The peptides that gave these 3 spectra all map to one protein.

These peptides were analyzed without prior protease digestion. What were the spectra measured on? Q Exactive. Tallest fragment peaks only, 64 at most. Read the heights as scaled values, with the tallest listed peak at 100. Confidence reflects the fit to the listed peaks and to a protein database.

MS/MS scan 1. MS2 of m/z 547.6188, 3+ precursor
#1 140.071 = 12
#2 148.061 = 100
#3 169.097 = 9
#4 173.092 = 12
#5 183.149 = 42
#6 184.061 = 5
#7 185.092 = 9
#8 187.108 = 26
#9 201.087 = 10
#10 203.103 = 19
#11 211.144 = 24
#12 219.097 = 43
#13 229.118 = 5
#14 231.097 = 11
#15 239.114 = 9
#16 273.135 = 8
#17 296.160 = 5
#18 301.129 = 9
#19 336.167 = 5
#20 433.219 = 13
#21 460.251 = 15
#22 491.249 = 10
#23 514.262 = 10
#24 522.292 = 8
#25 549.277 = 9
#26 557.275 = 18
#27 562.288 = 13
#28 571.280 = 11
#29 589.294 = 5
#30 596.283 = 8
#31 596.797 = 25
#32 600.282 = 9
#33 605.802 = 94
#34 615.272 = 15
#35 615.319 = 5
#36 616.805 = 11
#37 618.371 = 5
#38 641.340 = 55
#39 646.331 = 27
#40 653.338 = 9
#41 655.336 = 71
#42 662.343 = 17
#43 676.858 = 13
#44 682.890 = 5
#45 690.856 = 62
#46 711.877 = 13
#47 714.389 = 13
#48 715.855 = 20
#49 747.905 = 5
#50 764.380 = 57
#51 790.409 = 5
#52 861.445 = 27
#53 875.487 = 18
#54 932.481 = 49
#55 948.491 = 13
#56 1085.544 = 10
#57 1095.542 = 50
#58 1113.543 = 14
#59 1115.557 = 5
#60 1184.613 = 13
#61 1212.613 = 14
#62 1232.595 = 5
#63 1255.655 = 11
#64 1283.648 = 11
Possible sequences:
- IPPTHYAASRAASVAE | 0.99
Fragment matches:
148.061,y1
764.380,y15(2+)
1095.542,y11
932.481,y10
219.097,y2
183.149,a2
861.445,y9
211.144,b2
715.855,y14(2+)
662.343,b13(2+)
433.219,int(PPTH)
711.877,b14(2+)
616.805,y12(2+)
201.087,y2-18
653.338,b13-18(2+)
596.283,int(PPTHY)
790.409,y8
296.160,int(PPT)
1232.595,y12
336.167,int(PTH)

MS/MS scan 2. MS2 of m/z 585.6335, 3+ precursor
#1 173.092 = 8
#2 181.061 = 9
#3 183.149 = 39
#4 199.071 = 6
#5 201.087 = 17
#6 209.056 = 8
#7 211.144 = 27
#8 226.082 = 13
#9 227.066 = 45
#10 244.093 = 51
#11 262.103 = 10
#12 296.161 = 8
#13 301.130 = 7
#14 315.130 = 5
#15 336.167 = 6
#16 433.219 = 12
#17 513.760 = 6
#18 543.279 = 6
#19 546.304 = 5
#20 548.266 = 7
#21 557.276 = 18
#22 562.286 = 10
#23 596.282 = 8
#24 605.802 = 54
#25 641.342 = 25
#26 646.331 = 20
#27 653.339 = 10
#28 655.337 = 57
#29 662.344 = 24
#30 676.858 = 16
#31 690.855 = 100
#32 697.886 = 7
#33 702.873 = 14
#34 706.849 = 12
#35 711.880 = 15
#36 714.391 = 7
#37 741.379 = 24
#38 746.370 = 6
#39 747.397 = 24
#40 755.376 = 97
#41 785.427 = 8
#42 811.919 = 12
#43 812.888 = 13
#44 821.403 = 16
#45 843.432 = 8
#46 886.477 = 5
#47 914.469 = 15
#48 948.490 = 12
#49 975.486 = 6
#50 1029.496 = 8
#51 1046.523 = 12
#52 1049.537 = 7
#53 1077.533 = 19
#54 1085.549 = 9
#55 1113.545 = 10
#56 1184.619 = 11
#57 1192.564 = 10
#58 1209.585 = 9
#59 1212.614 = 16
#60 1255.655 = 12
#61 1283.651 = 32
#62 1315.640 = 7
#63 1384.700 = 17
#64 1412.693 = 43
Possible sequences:
- IPPTHYAASRAASVAEN | 0.99
Fragment matches:
244.093,y2-18
183.149,a2
211.144,b2
747.397,b15(2+)
662.344,b13(2+)
821.403,y16(2+)
711.880,b14(2+)
702.873,b14-18(2+)
812.888,y16-17(2+)
433.219,int(PPTH)
811.919,b16(2+)
1046.523,y11
1192.564,y12-17
262.103,y2
653.339,b13-18(2+)
1209.585,y12
296.161,int(PPT)
596.282,int(PPTHY)
1029.496,y11-17
975.486,y10
336.167,int(PTH)
546.304,b5
315.130,y3-18

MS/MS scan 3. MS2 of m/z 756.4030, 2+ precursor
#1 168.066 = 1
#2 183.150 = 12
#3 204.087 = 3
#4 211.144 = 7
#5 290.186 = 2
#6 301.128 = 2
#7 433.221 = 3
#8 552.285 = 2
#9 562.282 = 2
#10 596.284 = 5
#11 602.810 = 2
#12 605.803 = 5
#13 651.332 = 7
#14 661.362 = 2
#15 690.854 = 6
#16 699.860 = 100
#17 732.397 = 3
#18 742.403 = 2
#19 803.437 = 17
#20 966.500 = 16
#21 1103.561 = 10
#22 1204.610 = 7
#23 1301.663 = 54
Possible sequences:
- IPPTHYAASRAASVA | 0.99
Fragment matches:
699.860,y14(2+)
1301.663,y13
803.437,y9
966.500,y10
183.150,a2
1103.561,y11
1204.610,y12
651.332,y13(2+)
211.144,b2
690.854,y14-18(2+)
596.284,int(PPTHY)
732.397,y8
433.221,int(PPTH)
602.810,y12(2+)
552.285,y11(2+)
661.362,y7
301.128,int(HY)
290.186,b3-18

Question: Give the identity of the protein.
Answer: Latexin (Lxn, P70202, Mus musculus).

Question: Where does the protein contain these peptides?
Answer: IPPTHYAASRAASVA (3-17), IPPTHYAASRAASVAE (3-18), IPPTHYAASRAASVAEN (3-19).

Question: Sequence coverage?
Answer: 17 of 222 residues, which is 8%.